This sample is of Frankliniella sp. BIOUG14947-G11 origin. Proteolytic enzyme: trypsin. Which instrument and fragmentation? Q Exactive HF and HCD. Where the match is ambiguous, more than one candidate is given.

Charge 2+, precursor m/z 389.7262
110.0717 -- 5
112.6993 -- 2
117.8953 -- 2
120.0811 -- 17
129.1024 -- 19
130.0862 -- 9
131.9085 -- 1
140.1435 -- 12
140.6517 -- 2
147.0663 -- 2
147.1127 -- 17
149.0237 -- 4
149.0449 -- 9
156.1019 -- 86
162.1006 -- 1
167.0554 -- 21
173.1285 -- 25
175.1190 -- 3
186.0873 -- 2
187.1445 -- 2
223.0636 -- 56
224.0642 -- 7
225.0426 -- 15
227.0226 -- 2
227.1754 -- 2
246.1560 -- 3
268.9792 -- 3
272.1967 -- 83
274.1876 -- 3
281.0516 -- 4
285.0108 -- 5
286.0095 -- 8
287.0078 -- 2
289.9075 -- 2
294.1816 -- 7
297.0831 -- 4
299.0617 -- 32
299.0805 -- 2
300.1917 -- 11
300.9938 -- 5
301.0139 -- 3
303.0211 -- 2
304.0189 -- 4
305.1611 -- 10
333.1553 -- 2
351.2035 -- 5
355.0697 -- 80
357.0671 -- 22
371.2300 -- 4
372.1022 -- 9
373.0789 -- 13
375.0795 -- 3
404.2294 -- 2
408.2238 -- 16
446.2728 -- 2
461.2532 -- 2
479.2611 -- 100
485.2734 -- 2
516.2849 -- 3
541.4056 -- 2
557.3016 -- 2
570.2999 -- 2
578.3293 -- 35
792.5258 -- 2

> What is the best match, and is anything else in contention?
K(lac)VAGGFK
Match confidence: good, 90%

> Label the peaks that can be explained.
[(479.2611, "y5"), (272.1967, "a2"), (578.3293, "y6"), (173.1285, "a1"), (129.1024, "y1-H2O"), (147.1127, "y1"), (120.0811, "immonium F"), (408.2238, "y4"), (300.1917, "b2"), (130.0862, "y1-NH3"), (294.1816, "y2"), (351.2035, "y3"), (371.2300, "b3"), (485.2734, "b5"), (186.0873, "internal AGG"), (333.1553, "internal AGGF")]